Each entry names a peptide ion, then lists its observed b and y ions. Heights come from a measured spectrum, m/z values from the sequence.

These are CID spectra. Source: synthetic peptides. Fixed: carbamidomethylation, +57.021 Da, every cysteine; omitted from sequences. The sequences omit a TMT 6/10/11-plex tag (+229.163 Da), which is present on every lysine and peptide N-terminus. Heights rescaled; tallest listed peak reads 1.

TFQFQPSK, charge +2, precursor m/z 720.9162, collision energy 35
331.218: 0.100 (b1); 376.276: 0.140 (y1);
463.308: 0.050 (y2); 478.286: 0.110 (b2);
560.361: 1.000 (y3); 606.345: 0.330 (b3);
688.419: 0.140 (y4); 753.413: 0.270 (b4);
835.488: 0.280 (y5); 881.472: 0.800 (b5);
963.546: 0.140 (y6); 1065.557: 0.070 (b7);
1110.615: 0.210 (y7)

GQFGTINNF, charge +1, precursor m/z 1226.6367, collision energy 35
415.250: 0.220 (b2); 562.319: 0.340 (b3);
619.340: 0.310 (b4); 720.388: 0.910 (b5);
812.394: 0.040 (y7); 833.472: 0.890 (b6);
940.452: 0.020 (y8); 947.515: 0.850 (b7);
1061.558: 1.000 (b8)

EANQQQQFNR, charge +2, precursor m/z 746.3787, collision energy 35
289.162: 0.070 (y2); 359.213: 0.884 (b1);
410.707: 0.047 (y6++); 430.250: 0.488 (b2);
436.230: 0.279 (y3); 474.736: 0.023 (y7++);
531.757: 0.070 (y8++); 544.293: 0.604 (b3);
564.289: 0.395 (y4); 672.351: 0.977 (b4);
692.347: 0.488 (y5); 800.410: 0.837 (b5);
820.406: 0.419 (y6); 928.469: 0.651 (b6);
948.465: 0.349 (y7); 1056.527: 0.791 (b7);
1062.508: 0.651 (y8); 1133.545: 1.000 (y9);
1203.596: 0.326 (b8); 1317.639: 0.582 (b9)

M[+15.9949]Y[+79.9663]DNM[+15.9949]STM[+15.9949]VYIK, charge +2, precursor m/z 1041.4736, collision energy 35
376.276: 0.700 (y1); 377.206: 0.140 (b1);
489.360: 0.390 (y2); 617.325: 0.020 (y8++);
620.235: 0.030 (b2); 652.423: 0.700 (y3);
674.346: 0.020 (y9++); 735.262: 1.000 (b3);
751.492: 0.260 (y4); 849.305: 0.170 (b4);
853.374: 0.030 (y11++); 898.527: 0.230 (y5);
996.341: 0.220 (b5); 1083.373: 0.020 (b6);
1086.607: 0.210 (y7); 1233.642: 0.090 (y8);
1331.456: 0.090 (b8); 1347.685: 0.810 (y9);
1430.524: 0.280 (b9); 1462.712: 0.040 (y10);
1593.587: 0.170 (b10); 1705.742: 0.040 (y11);
1706.672: 0.390 (b11)